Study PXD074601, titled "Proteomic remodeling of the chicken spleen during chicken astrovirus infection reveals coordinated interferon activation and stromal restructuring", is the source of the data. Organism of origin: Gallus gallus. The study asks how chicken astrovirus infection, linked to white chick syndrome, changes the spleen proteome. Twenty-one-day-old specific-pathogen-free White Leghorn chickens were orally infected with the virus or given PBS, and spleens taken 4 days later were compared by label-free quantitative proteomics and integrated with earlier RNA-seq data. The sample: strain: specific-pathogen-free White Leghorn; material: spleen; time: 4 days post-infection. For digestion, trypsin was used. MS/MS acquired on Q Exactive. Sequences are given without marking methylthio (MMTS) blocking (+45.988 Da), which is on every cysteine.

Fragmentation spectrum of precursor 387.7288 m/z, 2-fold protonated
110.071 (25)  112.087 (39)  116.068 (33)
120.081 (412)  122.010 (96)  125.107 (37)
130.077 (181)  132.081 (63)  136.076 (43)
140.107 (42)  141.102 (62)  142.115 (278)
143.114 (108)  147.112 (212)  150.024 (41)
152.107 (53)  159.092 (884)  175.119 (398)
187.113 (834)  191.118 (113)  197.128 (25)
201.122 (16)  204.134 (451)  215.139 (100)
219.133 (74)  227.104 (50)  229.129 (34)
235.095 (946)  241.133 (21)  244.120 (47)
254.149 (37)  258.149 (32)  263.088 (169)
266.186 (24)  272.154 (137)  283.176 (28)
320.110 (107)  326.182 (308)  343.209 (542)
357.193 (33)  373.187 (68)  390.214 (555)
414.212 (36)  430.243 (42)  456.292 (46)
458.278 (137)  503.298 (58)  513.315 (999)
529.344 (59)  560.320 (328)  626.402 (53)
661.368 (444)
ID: ITGLWGK
Assignment confidence: 0.99
PTMs: none
Molecular formula: C37H59N9O9
Monoisotopic mass: 773.4436 Da
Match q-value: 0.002
Neutral mass: 773.443 Da
Peptide ends: one end was not made by the enzyme
Assignments:
110.071 (25)(?)  112.087 (39)(?)  116.068 (33)(?)
120.081 (412)(?)  122.010 (96)(?)  125.107 (37)(?)
130.077 (181)(?)  132.081 (63)(?)  136.076 (43)(?)
140.107 (42)(?)  141.102 (62)(?)  142.115 (278)(?)
143.114 (108)(?)  147.112 (212)(y1)  150.024 (41)(?)
152.107 (53)(?)  159.092 (884)(W immonium)  175.119 (398)(?)
187.113 (834)(?)  191.118 (113)(?)  197.128 (25)(b2-H2O)
201.122 (16)(?)  204.134 (451)(y2)  215.139 (100)(b2)
219.133 (74)(?)  227.104 (50)(?)  229.129 (34)(?)
235.095 (946)(?)  241.133 (21)(?)  244.120 (47)(?)
254.149 (37)(b3-H2O)  258.149 (32)(?)  263.088 (169)(?)
266.186 (24)(?)  272.154 (137)(?)  283.176 (28)(?)
320.110 (107)(?)  326.182 (308)(?)  343.209 (542)(?)
357.193 (33)(int GLW)  373.187 (68)(y3-NH3)  390.214 (555)(y3)
414.212 (36)(int GLWG)  430.243 (42)(?)  456.292 (46)(?)
458.278 (137)(?)  503.298 (58)(y4)  513.315 (999)(?)
529.344 (59)(?)  560.320 (328)(y5)  626.402 (53)(?)
661.368 (444)(y6)